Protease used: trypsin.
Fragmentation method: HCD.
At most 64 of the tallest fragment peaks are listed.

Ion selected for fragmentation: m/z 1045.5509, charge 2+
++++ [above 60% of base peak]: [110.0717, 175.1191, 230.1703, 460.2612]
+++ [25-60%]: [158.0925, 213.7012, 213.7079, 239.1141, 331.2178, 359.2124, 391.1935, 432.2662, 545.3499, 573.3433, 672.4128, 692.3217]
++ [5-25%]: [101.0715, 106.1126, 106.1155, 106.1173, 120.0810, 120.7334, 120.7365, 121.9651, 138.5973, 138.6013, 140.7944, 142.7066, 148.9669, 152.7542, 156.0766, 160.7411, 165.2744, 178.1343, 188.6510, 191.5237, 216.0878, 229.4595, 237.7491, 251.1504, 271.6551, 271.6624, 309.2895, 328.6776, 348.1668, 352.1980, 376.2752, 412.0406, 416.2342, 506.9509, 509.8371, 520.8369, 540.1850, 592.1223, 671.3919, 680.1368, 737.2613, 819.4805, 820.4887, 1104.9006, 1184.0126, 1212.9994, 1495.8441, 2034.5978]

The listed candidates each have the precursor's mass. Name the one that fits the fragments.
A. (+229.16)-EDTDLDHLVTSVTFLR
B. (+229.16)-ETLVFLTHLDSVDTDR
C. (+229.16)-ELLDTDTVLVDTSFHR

(+229.16)-ETLVFLTHLDSVDTDR (B).

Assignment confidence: very strong
Identified fragments:
| m/z | ion |
|---|---|
| 175.1191 | y_1 |
| 230.1703 | whole tag |
| 110.0717 | imm(H) |
| 460.2612 | b_2 |
| 573.3433 | b_3 |
| 391.1935 | y_3 |
| 672.4128 | b_4 |
| 359.2124 | b_1 |
| 545.3499 | a_3 |
| 239.1141 | int(TH) |
| 692.3217 | y_6 |
| 331.2178 | a_1 |
| 432.2662 | a_2 |
| 158.0925 | y_1-NH3 |
| 251.1504 | int(HL) |
| 352.1980 | int(LTH) |
| 120.0810 | imm(F) |
| 819.4805 | b_5 |